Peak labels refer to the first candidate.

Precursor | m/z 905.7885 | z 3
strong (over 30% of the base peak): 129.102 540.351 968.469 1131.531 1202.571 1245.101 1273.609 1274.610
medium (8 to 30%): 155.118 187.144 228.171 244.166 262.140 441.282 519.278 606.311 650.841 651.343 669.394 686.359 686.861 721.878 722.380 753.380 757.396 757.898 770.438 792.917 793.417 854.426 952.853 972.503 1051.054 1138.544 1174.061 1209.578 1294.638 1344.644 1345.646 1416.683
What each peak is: 262.140 is y2+, 519.278 is y5+, 606.311 is y6+, 753.380 is y7+, 854.426 is y8+, 968.469 is y9+, 1131.531 is y10+, 1202.571 is y11+, 1273.609 is y12+, 1344.644 is y13+, 228.171 is b2+, 441.282 is b5+, 540.351 is b6+, 669.394 is b7+, 770.438 is b8+, 972.503 is b10+, 650.841 is b13++, 686.359 is b14++, 721.878 is b15++, 757.396 is b16++, 792.917 is b17++, 129.102 is y1-H2O+, 651.343 is b13++ iso1, 686.861 is b14++ iso1, 722.380 is b15++ iso1, 757.898 is b16++ iso1, 793.417 is b17++ iso1, 1274.610 is y12+ iso1, 1345.646 is y13+ iso1
Best candidate: KVAAAVETSDKEAAAAAYNTFSSAVDK (confidence 0.99)
Modified residues: none
Elemental formula: C117H187N31O43
Error: +1.4 ppm
Protein: Small ribosomal subunit protein bS20 (rpsT, B2UM23)
Location: 34-60

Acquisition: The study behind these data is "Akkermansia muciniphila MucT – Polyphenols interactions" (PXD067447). Material from Akkermansia muciniphila ATCC BAA-835 was analysed. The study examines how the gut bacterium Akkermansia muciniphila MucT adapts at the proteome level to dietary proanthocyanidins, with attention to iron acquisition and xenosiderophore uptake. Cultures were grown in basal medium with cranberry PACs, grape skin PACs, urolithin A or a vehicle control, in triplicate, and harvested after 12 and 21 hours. Sample conditions: strain: MucT (ATCC BAA-835); material: cells; medium: basal medium; treatment: vehicle control; time: 21 h. The digesting enzyme was trypsin. Instrument: Orbitrap Exploris 480 (fragmentation by HCD).